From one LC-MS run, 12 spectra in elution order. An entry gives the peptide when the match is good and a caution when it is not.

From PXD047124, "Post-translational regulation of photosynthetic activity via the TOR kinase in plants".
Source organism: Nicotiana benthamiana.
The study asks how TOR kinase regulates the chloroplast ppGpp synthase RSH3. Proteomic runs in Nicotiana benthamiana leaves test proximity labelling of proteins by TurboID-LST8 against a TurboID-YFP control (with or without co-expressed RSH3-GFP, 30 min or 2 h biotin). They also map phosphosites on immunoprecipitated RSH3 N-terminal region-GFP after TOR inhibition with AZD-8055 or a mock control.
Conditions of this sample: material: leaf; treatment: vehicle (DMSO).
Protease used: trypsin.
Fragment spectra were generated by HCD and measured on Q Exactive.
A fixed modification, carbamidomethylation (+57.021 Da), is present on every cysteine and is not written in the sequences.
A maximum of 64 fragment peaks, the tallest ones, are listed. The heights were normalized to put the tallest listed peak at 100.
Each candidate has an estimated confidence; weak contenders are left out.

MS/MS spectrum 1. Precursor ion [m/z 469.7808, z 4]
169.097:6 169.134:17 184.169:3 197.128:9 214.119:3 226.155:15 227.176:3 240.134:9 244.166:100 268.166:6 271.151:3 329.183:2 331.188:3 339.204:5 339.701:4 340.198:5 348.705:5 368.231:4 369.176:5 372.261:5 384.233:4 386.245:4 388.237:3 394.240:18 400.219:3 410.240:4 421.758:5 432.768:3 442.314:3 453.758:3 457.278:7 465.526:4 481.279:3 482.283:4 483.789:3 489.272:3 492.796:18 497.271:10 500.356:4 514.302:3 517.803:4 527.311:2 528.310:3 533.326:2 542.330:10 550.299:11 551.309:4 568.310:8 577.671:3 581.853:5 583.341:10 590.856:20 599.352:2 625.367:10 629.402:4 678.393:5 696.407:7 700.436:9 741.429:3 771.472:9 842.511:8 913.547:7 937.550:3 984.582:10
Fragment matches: no assignments
Possible peptides: unknown

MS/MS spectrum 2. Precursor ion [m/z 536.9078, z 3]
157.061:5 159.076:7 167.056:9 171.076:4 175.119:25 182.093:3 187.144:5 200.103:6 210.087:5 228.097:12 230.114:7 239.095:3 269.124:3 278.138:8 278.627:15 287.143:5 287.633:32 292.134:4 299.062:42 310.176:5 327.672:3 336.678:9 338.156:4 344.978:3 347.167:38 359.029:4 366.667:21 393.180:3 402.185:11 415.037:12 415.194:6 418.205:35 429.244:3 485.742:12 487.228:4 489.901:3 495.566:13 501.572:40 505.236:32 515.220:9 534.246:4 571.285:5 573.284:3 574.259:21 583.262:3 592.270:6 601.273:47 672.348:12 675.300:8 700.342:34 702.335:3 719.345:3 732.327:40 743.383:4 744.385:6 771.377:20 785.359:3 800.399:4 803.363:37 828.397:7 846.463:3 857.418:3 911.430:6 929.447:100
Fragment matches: no assignments
Possible peptides: none found

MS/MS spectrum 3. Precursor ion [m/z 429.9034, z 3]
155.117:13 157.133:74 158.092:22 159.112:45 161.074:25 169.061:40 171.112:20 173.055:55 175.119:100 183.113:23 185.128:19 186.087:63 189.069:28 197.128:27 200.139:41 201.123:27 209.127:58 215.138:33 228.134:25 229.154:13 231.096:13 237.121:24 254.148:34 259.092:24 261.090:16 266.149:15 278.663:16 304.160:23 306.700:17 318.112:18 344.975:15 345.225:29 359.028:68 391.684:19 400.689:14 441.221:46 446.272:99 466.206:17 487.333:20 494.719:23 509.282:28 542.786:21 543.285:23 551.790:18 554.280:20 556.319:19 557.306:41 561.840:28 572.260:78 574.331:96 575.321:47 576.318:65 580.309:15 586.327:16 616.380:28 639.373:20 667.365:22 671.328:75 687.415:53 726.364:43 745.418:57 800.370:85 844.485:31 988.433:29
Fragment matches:
157.133  a2
185.128  b2
200.139  y2-H2O
201.123  y2-NH3
487.333  y4
542.786  y9-H2O(2+)
543.285  y9-NH3(2+)
551.790  y9(2+)
616.380  y5
671.328  b6
745.418  y6
800.370  b7
844.485  y7
Possible peptides:
- ALEEVEELRAK selected as M+1 [confident]

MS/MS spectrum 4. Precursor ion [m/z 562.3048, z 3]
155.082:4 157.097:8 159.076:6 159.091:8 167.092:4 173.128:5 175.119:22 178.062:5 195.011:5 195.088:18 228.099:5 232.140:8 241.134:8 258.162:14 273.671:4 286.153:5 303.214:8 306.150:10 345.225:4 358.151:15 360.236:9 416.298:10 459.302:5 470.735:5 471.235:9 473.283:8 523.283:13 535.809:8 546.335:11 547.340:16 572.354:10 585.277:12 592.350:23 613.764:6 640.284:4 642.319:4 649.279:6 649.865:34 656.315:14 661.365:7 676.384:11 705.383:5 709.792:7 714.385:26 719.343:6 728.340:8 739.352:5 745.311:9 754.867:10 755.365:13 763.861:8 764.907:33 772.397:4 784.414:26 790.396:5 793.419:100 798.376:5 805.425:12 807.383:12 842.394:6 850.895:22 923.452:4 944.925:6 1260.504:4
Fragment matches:
157.097  b2
159.076  internal-GT
175.119  y1
232.140  y2
345.225  y3
473.283  y4
572.354  y5
592.350  y10(2+)
649.865  y11(2+)
705.383  y12-H2O(2+)
714.385  y12(2+)
764.907  y13(2+)
784.414  y14-H2O(2+)
793.419  y14(2+)
Possible peptides:
- VGTEDVNRE[+14.0157]VVQIGR [tentative]
- VGTEDVNR[+14.0157]EVVQIGR [doubtful]
- VGTED[+14.0157]VNREVVQIGR [doubtful]

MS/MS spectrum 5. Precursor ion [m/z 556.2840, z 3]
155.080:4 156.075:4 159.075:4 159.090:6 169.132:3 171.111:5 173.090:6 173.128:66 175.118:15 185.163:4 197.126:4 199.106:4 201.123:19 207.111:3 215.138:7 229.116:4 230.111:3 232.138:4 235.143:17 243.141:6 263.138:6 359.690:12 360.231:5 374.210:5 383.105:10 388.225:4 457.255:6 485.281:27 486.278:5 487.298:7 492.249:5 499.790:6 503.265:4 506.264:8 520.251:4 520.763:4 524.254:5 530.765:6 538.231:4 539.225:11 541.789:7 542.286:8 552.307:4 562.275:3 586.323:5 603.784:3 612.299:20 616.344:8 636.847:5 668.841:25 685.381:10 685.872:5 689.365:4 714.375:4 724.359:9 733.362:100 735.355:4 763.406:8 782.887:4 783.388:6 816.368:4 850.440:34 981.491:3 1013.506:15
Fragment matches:
171.111  internal-AV
173.128  a2
175.118  y1
201.123  b2
229.116  internal-VE
232.138  y2
359.690  y6(2+)
530.765  y9(2+)
562.275  y5
603.784  y10-NH3(2+)
612.299  y10(2+)
668.841  y11(2+)
724.359  y12-H2O(2+)
733.362  y12(2+)
816.368  y7-NH3
Possible peptides:
- TVEIYNIDRAVCGR selected as M+1 [confident]

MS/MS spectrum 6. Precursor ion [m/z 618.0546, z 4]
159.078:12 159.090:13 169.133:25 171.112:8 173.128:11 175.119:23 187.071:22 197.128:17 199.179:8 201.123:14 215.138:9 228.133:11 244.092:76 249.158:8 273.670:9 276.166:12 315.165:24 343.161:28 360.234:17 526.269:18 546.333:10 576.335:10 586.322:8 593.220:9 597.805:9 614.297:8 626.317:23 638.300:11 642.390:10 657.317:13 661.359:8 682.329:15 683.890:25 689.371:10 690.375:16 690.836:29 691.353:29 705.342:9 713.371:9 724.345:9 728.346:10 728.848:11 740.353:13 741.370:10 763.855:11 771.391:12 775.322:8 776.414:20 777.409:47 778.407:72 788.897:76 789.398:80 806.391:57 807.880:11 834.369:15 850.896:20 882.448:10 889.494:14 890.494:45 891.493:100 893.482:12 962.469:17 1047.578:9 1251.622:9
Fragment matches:
244.092  b2
526.269  y13(3+)
593.220  b5
597.805  y9(2+)
626.317  y10(2+)
638.300  y4
682.329  y11-NH3(2+)
690.836  y11(2+)
775.322  b7-H2O
788.897  y13(2+)
789.398  y13(2+) 13C
806.391  y6
1251.622  y10
Possible peptides:
- DQADYISVPVEGPYKPAHYRY selected as M+1 [fairly confident]

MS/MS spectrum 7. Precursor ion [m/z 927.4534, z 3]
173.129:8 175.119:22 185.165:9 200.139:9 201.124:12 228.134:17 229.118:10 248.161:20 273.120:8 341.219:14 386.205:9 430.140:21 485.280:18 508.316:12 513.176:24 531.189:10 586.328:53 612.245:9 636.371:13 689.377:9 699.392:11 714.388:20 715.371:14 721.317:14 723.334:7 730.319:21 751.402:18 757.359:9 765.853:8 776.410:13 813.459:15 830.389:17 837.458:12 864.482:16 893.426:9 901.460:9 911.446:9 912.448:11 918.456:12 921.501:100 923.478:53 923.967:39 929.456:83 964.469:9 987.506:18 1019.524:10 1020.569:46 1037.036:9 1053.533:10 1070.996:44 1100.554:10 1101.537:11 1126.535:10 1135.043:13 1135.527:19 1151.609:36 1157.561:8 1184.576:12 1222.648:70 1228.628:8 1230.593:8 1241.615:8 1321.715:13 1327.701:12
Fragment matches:
173.129  internal-TV-CO
201.124  internal-TV
229.118  internal-VE
248.161  y2
386.205  b3
430.140  internal-PCGN[+0.9840]
508.316  y4
531.189  internal-PCGN[+0.9840]T
586.328  b5
636.371  y5
715.371  b6
721.317  b13-H2O(2+)
730.319  b13(2+)
751.402  y6
830.389  b7
864.482  y7
901.460  a8
911.446  b8-H2O
921.501  y8
929.456  b8
1020.569  y9
1151.609  y10
1222.648  y11
1321.715  y12
Possible peptides:
- KQETVEDVPCGN[+0.9840]TVAMVGLDQFITK [fairly confident]

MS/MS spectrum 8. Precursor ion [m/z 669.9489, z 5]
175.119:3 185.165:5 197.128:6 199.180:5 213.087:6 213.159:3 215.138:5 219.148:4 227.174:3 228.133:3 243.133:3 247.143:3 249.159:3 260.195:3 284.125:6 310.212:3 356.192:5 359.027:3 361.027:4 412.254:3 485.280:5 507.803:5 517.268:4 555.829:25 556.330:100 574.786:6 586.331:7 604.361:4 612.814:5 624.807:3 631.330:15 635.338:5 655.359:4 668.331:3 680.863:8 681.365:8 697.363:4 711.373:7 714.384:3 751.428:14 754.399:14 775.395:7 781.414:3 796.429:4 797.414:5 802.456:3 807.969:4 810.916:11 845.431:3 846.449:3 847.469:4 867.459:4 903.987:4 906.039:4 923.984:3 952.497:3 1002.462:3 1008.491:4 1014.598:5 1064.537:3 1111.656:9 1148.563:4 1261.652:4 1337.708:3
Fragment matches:
175.119  y1
185.165  a2
213.159  b2
845.431  y7
1008.491  y8
Possible peptides:
- VLYLGAASGTTVSHVSDLVGPGGVVYAVEFSHR selected as M+1 [tentative]

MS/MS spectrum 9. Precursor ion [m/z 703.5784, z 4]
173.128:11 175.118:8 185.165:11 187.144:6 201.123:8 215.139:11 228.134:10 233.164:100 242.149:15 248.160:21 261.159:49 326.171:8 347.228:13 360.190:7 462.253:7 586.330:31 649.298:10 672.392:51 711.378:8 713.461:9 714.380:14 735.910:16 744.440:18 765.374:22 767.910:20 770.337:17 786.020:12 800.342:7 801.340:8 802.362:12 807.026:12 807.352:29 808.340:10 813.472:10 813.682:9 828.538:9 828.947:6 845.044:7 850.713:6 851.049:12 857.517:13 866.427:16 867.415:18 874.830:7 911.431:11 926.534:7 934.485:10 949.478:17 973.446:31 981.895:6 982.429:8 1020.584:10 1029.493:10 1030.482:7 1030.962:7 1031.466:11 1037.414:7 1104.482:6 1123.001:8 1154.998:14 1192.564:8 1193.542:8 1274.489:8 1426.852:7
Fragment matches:
173.128  internal-VT-CO
201.123  internal-VT
233.164  a2
242.149  internal-IQ
248.160  y2
261.159  b2
326.171  internal-DPL
347.228  y3
462.253  y4
649.298  y16(3+)
672.392  y6
770.337  y19(3+)
850.713  y21(3+)
851.049  y21(3+) 13C
867.415  y14(2+)
934.485  y8
973.446  y16(2+)
1030.962  y17(2+)
1031.466  y17(2+) 13C
1104.482  y18(2+)
1123.001  y19-CH4SO(2+)
1154.998  y19(2+)
Possible peptides:
- LFIQTM[+15.9949]DPDHEDRFDFDPLDVTK selected as M+1 [leaning]
- LFIQ[+0.9840]TM[+15.9949]DPDHEDRFDFDPLDVTK [doubtful]

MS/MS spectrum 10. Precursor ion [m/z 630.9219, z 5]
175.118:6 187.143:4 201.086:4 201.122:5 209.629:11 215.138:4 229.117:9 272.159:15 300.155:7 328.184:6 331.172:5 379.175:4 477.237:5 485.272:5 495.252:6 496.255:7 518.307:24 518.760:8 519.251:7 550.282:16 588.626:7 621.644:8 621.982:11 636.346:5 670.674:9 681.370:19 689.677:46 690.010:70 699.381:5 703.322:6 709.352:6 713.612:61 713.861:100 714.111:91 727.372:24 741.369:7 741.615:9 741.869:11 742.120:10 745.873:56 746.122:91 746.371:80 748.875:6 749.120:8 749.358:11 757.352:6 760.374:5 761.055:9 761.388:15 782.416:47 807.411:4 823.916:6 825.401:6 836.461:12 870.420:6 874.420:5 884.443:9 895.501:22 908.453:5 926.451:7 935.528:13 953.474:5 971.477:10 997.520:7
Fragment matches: no assignments
Possible peptides: none found

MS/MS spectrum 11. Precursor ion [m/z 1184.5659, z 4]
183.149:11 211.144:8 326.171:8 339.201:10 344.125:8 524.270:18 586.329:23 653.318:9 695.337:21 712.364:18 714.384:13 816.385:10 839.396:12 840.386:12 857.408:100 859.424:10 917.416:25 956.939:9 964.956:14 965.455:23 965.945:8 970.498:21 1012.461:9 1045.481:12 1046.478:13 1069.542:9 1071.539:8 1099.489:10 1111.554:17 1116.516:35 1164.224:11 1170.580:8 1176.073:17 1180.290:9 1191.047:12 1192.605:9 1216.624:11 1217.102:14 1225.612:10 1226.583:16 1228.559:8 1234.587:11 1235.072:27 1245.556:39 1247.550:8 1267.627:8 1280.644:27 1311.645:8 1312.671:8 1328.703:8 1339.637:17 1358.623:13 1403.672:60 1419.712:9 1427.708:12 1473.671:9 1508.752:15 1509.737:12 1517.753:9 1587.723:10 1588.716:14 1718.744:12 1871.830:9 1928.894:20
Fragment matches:
326.171  internal-DPL
339.201  internal-PLQ
344.125  b3
524.270  y4
653.318  y5
816.385  y6
917.416  y7
964.956  y16(2+)
965.455  y16(2+) 13C
1045.481  y8
1046.478  y8 13C
1099.489  y9-NH3
1116.516  y9
1191.047  b19(2+)
1228.559  y10-NH3
1234.587  b20(2+)
1245.556  y10
1339.637  b22(2+)
1358.623  y11
1403.672  b23(2+)
1508.752  b25(2+)
1587.723  y13
1588.716  y13 13C
1718.744  y14
1928.894  y16
Possible peptides:
- MDPLPEQERFELGYRDYLQSPLQPLMDNLEAQTYETFEK selected as M+1 [fairly confident]

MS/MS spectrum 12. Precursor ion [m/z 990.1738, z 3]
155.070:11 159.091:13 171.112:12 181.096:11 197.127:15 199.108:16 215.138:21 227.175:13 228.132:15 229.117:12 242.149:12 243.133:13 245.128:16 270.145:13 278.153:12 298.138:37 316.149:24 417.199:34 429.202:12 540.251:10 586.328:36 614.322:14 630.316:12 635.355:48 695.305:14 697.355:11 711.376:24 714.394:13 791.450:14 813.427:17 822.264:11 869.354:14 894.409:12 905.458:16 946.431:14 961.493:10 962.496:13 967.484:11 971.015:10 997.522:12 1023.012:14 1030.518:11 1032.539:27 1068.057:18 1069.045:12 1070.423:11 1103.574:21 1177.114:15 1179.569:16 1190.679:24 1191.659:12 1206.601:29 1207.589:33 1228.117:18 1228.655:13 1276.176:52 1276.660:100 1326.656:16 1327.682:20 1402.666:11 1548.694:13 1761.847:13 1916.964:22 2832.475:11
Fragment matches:
159.091  imm W
278.153  y2
298.138  b3-H2O
316.149  b3
417.199  b4
635.355  y5
791.450  y7
961.493  y16(2+)
1023.012  b19-NH3(2+)
1032.539  y18(2+)
1068.057  y19(2+)
1103.574  y20(2+)
1177.114  y21(2+)
1206.601  b23-H2O(2+)
1276.176  y23(2+)
1402.666  b26-NH3(2+)
Possible peptides:
- DSLTPTFAAAALFIDNARWDGVPFLMK selected as M+1 [fairly confident]